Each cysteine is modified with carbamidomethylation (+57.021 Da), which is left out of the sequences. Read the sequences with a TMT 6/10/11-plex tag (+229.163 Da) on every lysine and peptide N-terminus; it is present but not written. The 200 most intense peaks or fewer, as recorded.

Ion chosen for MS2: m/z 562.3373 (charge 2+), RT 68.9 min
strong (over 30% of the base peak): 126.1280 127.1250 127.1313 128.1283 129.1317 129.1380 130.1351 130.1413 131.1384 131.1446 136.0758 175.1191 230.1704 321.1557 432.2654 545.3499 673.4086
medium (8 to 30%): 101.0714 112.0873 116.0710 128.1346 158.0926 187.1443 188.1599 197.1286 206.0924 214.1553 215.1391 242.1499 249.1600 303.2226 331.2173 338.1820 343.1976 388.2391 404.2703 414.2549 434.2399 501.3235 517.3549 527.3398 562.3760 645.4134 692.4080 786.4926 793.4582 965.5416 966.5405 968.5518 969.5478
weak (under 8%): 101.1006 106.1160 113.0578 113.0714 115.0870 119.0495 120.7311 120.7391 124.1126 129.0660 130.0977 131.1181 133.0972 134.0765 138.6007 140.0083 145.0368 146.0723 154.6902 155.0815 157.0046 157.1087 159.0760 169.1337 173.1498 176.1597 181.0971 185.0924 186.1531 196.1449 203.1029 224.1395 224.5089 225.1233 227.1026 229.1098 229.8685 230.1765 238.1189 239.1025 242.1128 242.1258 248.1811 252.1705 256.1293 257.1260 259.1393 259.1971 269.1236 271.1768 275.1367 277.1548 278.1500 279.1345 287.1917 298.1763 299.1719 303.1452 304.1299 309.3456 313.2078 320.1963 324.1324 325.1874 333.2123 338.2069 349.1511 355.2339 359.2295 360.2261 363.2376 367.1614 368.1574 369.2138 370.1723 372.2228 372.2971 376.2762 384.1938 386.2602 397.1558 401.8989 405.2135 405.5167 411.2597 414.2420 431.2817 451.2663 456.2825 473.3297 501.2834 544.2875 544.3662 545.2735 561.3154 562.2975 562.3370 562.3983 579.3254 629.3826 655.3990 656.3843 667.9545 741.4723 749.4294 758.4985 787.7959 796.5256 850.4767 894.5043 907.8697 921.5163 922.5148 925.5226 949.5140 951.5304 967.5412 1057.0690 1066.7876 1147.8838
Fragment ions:
- immonium Q, 101.0714
- immonium R-NH3, 112.0873
- tag reporter, 126.1280
- tag reporter, 127.1250
- tag reporter, 127.1313
- tag reporter, 128.1283
- tag reporter, 128.1346
- tag reporter, 129.1317
- tag reporter, 129.1380
- tag reporter, 130.1351
- tag reporter, 130.1413
- tag reporter, 131.1384
- tag reporter, 131.1446
- immonium Y, 136.0758
- y1-H2O, 157.1087
- y1-NH3, 158.0926
- y1, 175.1191
- int(TL-CO), 187.1443
- int(TL-H2O), 197.1286
- int(LQ-CO), 214.1553
- int(TL), 215.1391
- cleaved tag, 230.1704
- int(LQ), 242.1499
- int(LY-CO), 249.1600
- int(LY), 277.1548
- a1, 303.2226
- y2-NH3, 321.1557
- int(TLQ-H2O), 325.1874
- b1, 331.2173
- y2, 338.1820
- int(TLQ), 343.1976
- int(LQL), 355.2339
- a2, 404.2703
- int(QLY), 405.2135
- b2-H2O, 414.2549
- b2, 432.2654
- y3-NH3, 434.2399
- y3, 451.2663
- int(TLQL), 456.2825
- a3, 517.3549
- b3-H2O, 527.3398
- b3, 545.3499
- y4-H2O, 561.3154
- parent²⁺, 562.3370
- y4, 579.3254
- a4, 645.4134
- b4-H2O, 655.3990
- b4-NH3, 656.3843
- b4, 673.4086
- y5, 692.4080
- a5, 758.4985
- b5, 786.4926
- y6, 793.4582
Rank 1: TTLQLYR, probability 99%
Chemical formula: C48[13C]4H87N12[15N]O14
Theoretical neutral mass: 1122.6600 Da
Error: +0.0 ppm
Bonds covered: 6 of 6
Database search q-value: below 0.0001
Protein: DNA polymerase alpha catalytic subunit (PolA1, P26019)
Order taken from the database: none

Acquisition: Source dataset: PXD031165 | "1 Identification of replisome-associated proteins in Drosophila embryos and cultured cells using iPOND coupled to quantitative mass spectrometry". Sample species: Drosophila melanogaster. Recorded for this sample: material: whole embryos; time: 3-5 h after egg laying (post-MZT); extract: iPOND streptavidin pull-down of EdU-labelled nascent chromatin; multiplexed conditions: EdU pulse and thymidine chase replicates. The proteins underwent trypsin digestion. The fragments were produced by HCD.